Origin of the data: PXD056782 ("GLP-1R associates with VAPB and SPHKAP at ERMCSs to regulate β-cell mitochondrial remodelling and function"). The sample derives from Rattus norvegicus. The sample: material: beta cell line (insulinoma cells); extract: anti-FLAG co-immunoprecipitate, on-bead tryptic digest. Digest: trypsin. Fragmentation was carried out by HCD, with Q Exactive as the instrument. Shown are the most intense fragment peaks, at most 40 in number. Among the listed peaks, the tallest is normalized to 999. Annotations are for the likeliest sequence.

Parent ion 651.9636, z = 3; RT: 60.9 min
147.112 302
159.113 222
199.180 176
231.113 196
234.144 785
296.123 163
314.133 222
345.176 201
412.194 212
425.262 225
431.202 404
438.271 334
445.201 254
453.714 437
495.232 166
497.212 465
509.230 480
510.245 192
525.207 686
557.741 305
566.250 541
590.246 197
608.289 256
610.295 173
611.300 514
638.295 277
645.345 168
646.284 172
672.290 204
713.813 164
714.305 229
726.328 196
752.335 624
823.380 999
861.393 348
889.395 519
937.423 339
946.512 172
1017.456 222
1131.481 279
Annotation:
  147.112 y1+ +K
  234.144 y2+ +S
  611.300 y5+ +TFE
  726.328 y6+ +D
  823.380 y7+ +P
  412.194 y7++
  937.423 y8+ +N
  525.207 b4+
  638.295 b5+ +L
  752.335 b6+ +N
  889.395 b7+ +H
  445.201 b7++
  1017.456 b8+ +Q
  509.230 b8++
  566.250 b9++ +N
  672.290 b11++ +PD
  345.176 y3-H2O+
  557.741 b9-NH3++
  713.813 b12-H2O++
  714.305 b12-NH3++
  231.113 a2+
  497.212 a4+
  610.295 a5+
  861.393 a7+
  646.284 precursor-NH3+++
  296.123 internal-PDT-H2O
  314.133 internal-PDT
  590.246 internal-PDTFE
Best candidate: (pyro)-QFEHLNHQNPDTFESK (prob. 99%)
Monoisotopic mass: 1952.8653 Da
Matched intensity: 77%
Bond coverage: 10 of 15
Source protein: Nucleobindin-2 (Nucb2, Q9JI85)
Residues: 138-153
Observed mass: 1952.869 Da